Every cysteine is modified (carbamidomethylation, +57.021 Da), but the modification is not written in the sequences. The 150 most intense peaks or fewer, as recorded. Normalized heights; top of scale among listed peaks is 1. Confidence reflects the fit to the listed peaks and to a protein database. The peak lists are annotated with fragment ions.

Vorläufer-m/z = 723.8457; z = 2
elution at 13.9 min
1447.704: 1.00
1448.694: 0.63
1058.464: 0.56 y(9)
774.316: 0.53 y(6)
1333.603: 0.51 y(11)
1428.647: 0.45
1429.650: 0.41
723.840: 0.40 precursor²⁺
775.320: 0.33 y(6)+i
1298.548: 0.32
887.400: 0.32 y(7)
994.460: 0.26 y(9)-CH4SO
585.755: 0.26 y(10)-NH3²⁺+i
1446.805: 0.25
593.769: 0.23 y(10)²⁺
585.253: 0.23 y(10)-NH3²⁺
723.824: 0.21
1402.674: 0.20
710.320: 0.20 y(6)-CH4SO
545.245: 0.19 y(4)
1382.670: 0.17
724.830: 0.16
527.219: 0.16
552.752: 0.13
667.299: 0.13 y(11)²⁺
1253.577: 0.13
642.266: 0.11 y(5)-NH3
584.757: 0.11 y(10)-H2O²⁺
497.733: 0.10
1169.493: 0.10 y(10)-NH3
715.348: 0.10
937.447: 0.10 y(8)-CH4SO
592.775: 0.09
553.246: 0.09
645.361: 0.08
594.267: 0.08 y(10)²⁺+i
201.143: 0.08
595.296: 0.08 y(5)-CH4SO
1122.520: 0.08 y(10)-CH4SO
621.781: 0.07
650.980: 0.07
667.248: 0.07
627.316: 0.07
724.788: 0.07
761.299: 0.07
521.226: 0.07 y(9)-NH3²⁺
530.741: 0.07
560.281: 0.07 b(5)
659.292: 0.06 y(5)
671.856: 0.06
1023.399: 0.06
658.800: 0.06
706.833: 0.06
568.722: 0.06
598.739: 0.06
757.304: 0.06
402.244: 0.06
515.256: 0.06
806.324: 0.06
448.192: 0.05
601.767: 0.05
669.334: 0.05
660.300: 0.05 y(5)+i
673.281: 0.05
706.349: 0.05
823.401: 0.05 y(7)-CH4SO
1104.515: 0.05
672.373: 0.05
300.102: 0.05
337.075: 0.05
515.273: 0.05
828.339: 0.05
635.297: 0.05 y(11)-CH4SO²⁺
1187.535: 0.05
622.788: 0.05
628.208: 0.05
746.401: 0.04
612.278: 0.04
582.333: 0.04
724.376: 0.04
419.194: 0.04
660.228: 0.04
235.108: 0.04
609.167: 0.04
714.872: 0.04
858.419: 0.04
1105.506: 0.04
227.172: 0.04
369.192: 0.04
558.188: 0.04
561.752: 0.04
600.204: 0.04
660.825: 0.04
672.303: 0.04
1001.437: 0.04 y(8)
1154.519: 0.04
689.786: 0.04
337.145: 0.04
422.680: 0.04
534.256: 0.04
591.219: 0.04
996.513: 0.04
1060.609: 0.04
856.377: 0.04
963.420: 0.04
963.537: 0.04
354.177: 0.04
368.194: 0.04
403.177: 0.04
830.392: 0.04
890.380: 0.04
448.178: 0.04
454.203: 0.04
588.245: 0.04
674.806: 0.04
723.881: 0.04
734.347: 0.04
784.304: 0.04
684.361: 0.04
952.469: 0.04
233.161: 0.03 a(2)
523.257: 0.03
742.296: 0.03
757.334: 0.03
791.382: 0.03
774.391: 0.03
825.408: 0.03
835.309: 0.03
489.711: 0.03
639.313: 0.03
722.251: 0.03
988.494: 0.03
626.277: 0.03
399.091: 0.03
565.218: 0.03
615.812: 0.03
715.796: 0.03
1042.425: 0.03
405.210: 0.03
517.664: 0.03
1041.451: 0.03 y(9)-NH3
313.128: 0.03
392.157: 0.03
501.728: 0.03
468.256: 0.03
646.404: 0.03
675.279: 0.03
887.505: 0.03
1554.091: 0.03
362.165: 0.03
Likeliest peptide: IFQGNIDNNM(+15.99)HK
Estimated confidence: firm
Close rivals: none in contention
PTMs: oxidation on M10; Chemical formula: C61H95N19O20S; Cleavages seen: 8 of 11; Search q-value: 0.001; Precursor neutral mass: 1445.677 Da

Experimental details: Proteins were cut into peptides with trypsin. Data acquired on timsTOF Pro.